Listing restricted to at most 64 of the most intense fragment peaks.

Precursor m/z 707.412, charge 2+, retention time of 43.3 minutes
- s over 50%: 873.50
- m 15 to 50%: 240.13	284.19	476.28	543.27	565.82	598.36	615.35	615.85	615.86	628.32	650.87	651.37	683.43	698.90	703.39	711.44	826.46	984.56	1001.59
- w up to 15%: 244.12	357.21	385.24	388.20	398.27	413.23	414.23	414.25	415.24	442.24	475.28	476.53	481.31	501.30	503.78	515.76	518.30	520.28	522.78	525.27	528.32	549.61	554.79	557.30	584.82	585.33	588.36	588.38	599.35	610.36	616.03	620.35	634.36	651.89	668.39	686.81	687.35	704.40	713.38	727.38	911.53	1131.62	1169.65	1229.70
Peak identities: [(475.28, "y4"), (588.38, "y5"), (703.39, "y6"), (873.50, "y8"), (1001.59, "y9"), (501.30, "y9++"), (565.82, "y10++"), (1229.70, "y11"), (615.35, "y11++"), (650.87, "y12++"), (284.19, "b3"), (413.23, "b4"), (598.36, "b6"), (711.44, "b7"), (826.46, "b8"), (584.82, "b11++"), (634.36, "b12++"), (357.21, "y3-NH3"), (984.56, "y9-NH3"), (557.30, "y10-NH3++"), (698.90, "parent-NH3++"), (615.85, "y11++ isotope")]
Matches:
1. LAVEKGIDLTQVK | 99%
Theoretical neutral mass: 1412.8239 Da; Matched intensity: 47%; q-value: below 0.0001; Precursor neutral mass: 1412.809 Da; Residues the ladder does not order: T10-Q11

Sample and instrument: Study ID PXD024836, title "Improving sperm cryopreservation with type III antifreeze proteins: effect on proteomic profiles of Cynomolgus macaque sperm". Enzymatic digestion was performed using trypsin. Instrument used: timsTOF Pro.